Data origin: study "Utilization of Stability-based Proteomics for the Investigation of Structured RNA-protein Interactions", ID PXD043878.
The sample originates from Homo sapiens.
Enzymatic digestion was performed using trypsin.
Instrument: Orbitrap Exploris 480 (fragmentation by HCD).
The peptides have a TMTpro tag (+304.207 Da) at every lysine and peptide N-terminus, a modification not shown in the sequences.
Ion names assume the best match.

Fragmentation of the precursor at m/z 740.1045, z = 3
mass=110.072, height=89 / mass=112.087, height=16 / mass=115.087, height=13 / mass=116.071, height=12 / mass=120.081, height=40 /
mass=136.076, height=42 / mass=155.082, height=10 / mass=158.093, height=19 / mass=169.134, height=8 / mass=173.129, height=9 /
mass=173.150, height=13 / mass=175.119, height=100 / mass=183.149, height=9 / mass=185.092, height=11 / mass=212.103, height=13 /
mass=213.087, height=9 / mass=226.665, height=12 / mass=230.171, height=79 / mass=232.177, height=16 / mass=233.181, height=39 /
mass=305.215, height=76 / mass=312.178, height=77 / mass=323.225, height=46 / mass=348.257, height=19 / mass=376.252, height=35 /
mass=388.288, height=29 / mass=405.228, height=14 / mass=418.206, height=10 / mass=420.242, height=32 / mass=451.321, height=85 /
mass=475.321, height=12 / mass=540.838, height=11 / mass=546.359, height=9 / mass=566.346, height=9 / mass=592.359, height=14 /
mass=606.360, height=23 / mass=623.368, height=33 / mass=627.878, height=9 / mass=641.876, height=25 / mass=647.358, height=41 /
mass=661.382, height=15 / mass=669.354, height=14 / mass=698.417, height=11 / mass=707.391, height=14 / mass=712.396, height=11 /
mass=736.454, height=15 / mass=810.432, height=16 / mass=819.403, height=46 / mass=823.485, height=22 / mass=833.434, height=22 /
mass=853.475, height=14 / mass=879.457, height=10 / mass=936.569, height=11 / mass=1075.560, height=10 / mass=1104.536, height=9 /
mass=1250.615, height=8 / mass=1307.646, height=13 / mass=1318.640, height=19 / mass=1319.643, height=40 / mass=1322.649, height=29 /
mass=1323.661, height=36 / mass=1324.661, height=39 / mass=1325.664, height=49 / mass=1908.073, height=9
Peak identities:
451.321  y(1)
566.346  y(2)
623.368  y(3)
736.454  y(4)
823.485  y(5)
936.569  y(6)
376.252  b(1)
540.838  b(5)^2
606.360  b(6)^2
641.876  b(7)^2
698.417  b(8)^2
348.257  a(1)
305.215  intact tag
Proposed peptides:
1. AKSQGMALSLGDK: very strong
PTMs: only the fixed ones | Cleavages seen: 9 of 12 | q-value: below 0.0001 | Taxon: Homo sapiens | Precursor neutral mass: 2217.292 Da | Residues whose order the peaks leave open: K2-G5